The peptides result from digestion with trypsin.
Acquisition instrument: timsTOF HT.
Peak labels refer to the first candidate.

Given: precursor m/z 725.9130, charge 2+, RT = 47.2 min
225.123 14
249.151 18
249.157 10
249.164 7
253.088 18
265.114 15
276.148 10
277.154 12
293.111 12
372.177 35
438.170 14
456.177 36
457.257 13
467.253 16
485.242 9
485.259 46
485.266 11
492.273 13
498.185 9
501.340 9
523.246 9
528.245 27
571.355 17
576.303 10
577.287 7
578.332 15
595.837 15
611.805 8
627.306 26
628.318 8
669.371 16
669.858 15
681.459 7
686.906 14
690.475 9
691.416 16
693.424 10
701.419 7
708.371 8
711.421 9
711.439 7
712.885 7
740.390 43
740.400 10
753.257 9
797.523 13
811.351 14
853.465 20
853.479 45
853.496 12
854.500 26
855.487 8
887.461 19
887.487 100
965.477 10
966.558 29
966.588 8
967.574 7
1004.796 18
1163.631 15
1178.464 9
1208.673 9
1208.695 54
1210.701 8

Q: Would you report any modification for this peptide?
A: No, none.

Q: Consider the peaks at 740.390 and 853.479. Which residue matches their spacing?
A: Here the gap is 113.089, a match for leucine or isoleucine (L/I) with its residue mass of 113.084.

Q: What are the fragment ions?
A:
- y_4, 528.245
- y_5, 627.306
- y_6, 740.390
- y_7, 853.479
- y_8, 966.558
- y_10, 1208.695
- y_11++, 669.371
- b_3, 372.177
- b_4, 485.259
- b_6, 711.421
- y_10-H2O++, 595.837
- b_2-H2O, 225.123
- b_4-H2O, 467.253
- b_6-H2O, 693.424

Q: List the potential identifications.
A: IEELLIIVHDEK - secure, 99%

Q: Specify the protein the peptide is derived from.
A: 30S ribosomal protein S9 (NEF87_004045, A0ABY6HW72), residues 45 to 56.

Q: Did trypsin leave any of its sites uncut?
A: No site was missed.

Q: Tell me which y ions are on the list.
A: y4, y5, y6, y7, y8, y10 and y11.

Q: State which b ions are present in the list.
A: b3, b4 and b6.